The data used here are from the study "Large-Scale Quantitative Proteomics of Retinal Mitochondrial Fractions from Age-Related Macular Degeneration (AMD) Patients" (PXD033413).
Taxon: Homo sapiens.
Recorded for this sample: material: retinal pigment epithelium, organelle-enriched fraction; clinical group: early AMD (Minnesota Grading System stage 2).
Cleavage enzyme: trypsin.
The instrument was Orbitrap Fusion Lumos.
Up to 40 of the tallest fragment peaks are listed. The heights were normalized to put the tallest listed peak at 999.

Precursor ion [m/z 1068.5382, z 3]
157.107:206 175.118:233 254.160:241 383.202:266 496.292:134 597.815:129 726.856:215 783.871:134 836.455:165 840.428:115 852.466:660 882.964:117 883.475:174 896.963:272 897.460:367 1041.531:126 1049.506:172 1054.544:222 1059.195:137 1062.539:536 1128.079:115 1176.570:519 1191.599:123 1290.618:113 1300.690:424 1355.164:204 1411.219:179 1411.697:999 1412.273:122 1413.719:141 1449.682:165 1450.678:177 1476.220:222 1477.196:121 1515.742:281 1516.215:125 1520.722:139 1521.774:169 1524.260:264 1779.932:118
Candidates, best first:
1) RPEIPTEQSREENLIPYSPDVQIHAER, probable, 90%
Modified residues: none; Formula: C138H219N41O47; Mass error: -2.5 ppm; Explained intensity: 62%; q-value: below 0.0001; Protein: ER membrane protein complex subunit 1 (EMC1, Q8N766); Species: Homo sapiens; Neutral mass: 3202.593 Da; Residues the ladder does not order: P5-R10, P16-D20, V21-E26
Fragment annotation: y1-H2O (157.11) | y1 (175.12) | b2 (254.16) | b3 (383.20) | b4 (496.29) | b10^2 (597.82) | b12^2 (726.86) | b13^2 (783.87) | b14^2 (840.43) | y7 (852.47) | b15^2 (896.96) | b15^2 13C (897.46) | parent-H2O^3 (1062.54) | b20^2 (1176.57) | y24^2 (1411.22) | y12 (1411.70) | y26-NH3^2 (1515.74) | y26^2 (1524.26)